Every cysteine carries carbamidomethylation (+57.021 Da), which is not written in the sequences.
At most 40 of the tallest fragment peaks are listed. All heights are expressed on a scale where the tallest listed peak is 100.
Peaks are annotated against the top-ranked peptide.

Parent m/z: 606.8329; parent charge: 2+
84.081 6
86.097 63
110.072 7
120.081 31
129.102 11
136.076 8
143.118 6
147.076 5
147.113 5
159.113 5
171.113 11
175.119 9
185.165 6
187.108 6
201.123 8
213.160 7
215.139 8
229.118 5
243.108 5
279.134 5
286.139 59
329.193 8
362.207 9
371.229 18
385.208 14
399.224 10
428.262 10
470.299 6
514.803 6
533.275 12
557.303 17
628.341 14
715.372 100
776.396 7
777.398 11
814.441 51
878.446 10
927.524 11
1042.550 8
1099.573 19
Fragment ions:
ion	m/z
y1 +R	175.119
y3 +GP	329.193
y4 +V	428.262
y5 +E	557.303
y6 +A	628.341
y7 +S	715.372
y8 +V	814.441
y9 +L	927.524
y10 +D	1042.550
y11 +G	1099.573
b2 +IG	171.113
b3 +D	286.139
b4 +L	399.224
a2	143.118
a4	371.229
internal VS-28	159.113
internal LV-28	185.165
internal VS	187.108
internal DL-28	201.123
internal LV	213.160
internal DL	229.118
internal GDLV	385.208
L/I immonium	86.097
Likeliest peptide: IGDLVSAEVGPR (high, 99%)
Mods: none; Calculated mass: 1211.6510 Da; Precursor error: +0.2 ppm; Backbone bonds with an ion: 10 of 11; Protein match: Aminopeptidase B (RNPEP, Q9H4A4)

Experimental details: Species sampled: Homo sapiens. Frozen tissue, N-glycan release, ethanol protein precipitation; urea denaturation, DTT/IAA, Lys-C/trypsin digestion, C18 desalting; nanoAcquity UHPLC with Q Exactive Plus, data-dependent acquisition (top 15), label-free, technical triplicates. Conditions of this sample: material: lung tissue; clinical group: lung adenocarcinoma tumor; method: nanoLC-MS/MS, Q Exactive Plus, data-dependent, label-free. Fragmentation | HCD.